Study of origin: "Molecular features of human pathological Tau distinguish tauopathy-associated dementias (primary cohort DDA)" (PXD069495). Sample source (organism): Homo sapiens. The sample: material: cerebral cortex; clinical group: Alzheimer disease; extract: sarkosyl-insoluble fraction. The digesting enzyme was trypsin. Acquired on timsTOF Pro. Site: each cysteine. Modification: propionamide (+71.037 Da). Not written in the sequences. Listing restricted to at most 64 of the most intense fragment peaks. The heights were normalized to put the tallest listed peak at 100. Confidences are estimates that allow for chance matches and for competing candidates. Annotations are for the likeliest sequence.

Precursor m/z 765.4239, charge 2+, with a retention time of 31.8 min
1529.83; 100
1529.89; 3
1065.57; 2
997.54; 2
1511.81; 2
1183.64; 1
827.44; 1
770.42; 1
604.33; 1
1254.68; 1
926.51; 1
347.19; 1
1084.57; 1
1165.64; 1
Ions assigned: y(3) 347.19, y(6) 604.33, b(7) 770.42, b(8) 827.44, b(9) 926.51, b(10) 997.54, b(11) 1084.57, b(12) 1183.64, b(13) 1254.68, b(12)-H2O 1165.64, p 1529.83
Proposed sequence: TREGVVQGVASVAEK 0.90
Molecular formula: C64H112N20O23 | Monoisotopic mass: 1528.8209 Da | Precursor error: +8.1 ppm | Share of listed intensity explained: 94% | Backbone bonds with an ion: 7 of 14 | Stretches of unproven order: T1-Q7, E14-K15